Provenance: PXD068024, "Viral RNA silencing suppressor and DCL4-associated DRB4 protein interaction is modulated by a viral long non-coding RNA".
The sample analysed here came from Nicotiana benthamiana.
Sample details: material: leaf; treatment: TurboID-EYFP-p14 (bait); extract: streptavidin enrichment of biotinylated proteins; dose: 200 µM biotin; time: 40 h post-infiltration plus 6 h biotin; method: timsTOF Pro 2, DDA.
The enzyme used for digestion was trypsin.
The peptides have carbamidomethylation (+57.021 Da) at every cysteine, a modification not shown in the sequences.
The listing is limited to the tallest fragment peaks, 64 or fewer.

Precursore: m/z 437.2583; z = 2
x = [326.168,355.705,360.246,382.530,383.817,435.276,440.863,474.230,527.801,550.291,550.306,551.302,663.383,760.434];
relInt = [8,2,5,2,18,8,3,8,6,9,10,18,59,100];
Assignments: y3 435.276 | y4 550.291 | y5 663.383 | y6 760.434
Plausible peptides: {"IPLDFLR": "very likely, 90%"}
PTMs: none
Calculated monoisotopic mass: 872.5120 Da
Share of listed intensity explained: 69%
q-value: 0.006
Measured neutral mass: 872.502 Da
Residues whose order the peaks leave open: F5-R7